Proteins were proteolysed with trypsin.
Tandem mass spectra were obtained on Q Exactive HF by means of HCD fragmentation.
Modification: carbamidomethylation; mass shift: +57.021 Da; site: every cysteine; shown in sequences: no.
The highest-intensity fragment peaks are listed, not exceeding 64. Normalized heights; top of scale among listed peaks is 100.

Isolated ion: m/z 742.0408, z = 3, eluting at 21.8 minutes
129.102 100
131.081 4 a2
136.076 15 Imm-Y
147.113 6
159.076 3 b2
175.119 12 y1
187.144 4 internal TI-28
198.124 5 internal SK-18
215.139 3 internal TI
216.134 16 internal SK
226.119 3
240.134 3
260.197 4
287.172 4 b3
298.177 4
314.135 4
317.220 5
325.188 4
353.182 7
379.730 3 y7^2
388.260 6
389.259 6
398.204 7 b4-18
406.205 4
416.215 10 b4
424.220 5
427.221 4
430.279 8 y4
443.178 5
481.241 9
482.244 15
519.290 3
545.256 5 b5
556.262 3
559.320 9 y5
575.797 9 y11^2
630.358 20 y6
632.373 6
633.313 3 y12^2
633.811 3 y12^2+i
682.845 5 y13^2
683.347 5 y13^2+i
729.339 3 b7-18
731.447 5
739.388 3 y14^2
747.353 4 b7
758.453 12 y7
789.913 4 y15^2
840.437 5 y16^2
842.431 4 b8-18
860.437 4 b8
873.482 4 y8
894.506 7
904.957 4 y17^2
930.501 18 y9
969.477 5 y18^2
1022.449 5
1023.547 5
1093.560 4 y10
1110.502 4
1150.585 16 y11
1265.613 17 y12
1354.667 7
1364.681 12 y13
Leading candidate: ASKEETTIVDGYGDKAEIAAR (very high, 99%)
Precursor mass error: -0.6 ppm
Explained intensity: 53%
Bond coverage: 17 of 20
Measured neutral mass: 2223.101 Da